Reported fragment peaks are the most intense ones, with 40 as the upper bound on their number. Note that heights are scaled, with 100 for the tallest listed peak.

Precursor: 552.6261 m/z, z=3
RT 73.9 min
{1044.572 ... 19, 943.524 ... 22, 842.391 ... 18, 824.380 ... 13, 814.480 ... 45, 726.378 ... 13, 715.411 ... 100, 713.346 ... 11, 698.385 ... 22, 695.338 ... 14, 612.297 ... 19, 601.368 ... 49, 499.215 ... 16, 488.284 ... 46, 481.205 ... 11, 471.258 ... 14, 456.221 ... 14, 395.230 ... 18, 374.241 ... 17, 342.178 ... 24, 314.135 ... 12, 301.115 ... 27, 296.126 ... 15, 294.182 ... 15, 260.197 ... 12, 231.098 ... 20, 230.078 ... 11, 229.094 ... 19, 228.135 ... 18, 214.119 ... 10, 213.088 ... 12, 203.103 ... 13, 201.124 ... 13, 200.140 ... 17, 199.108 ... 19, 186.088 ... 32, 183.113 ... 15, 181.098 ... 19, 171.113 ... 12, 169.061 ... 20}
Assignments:
260.197	y2 +IK
374.241	y3 +N
488.284	y4 +N
601.368	y5 +L
715.411	y6 +N
814.480	y7 +V
943.524	y8 +E
1044.572	y9 +T
186.088	b2 +AN
301.115	b3 +D
499.215	b5 +PT
612.297	b6 +L
713.346	b7 +T
842.391	b8 +E
471.258	y4-NH3
698.385	y6-NH3
169.061	b2-NH3
481.205	b5-H2O
695.338	b7-H2O
824.380	b8-H2O
171.113	PT-CO internal
181.098	PT-H2O internal
199.108	PT internal
200.140	NL-CO internal
203.103	TE-CO internal
213.088	DP internal
214.119	VN internal
228.135	NL internal
229.094	NN internal
230.078	ND internal
231.098	TE internal
296.126	DPT-H2O internal
314.135	DPT internal
342.178	NLN internal
456.221	NLNN internal
Best candidate: ANDPTLTEVNLNNIK, probability 99%
Modified residues: none
Calculated mass: 1654.8526 Da
Intensity explained: 91%
Cleavages seen: 11 of 14
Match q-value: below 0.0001
Protein match: Tropomodulin-2 isoform X1 (tmod2, A0AB32T8L0)
Taxon: Danio rerio
Stretches of unproven order: A1-N2, P4-T5, I14-K15

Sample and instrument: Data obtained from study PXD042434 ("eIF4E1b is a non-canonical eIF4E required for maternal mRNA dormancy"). The sample was sourced from Danio rerio. Digestion of the proteins employed trypsin. Dissociation method: HCD.